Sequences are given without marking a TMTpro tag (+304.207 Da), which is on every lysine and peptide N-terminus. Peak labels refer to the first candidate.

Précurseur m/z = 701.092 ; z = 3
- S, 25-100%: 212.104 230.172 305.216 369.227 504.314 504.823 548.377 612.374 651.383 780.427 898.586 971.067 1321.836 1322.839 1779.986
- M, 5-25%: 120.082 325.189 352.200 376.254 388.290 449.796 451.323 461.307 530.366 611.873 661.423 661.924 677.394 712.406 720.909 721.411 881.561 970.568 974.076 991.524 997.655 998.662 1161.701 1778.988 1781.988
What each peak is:
369.227	y3
898.586	y5
449.796	y5^2
997.655	y6
1321.836	y9
661.423	y9^2
376.254	b1
504.314	b2
651.383	b3
780.427	b4
991.524	b6
352.200	y3-NH3
881.561	y5-NH3
212.104	int PN
325.189	int PNL
530.366	int PK
120.082	imm F
305.216	cleaved tag
661.924	y9^2 M+1
998.662	y6 M+1
1322.839	y9 M+1
Likeliest peptide: AQFEPNLVPKPPR
Assignment confidence: 0.99
Molecular formula: C85[13C]14H159N21[15N]4O24
Calculated monoisotopic mass: 2100.2341 Da
Cleavages seen: 8 of 12
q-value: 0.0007
From protein: Diacylglycerol lipase-alpha (Dagla, Q6WQJ1)
Protein's organism: Mus musculus
Order taken from the database: P5-N6, P9-K10, P11-R13

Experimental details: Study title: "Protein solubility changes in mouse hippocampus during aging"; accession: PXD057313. Sample species: Mus musculus. The study examines how protein solubility changes in the mouse hippocampus during aging, profiling soluble and insoluble protein fractions. Samples from different ages and fractions were labelled with 18-plex TMT, pooled, and fractionated by basic pH reverse phase chromatography, so each run holds all conditions. Recorded for this sample: run type: fraction series; material: hippocampus; fraction: 8. Proteolysis: trypsin. Precursors were fragmented using HCD; instrument: Orbitrap Exploris 480.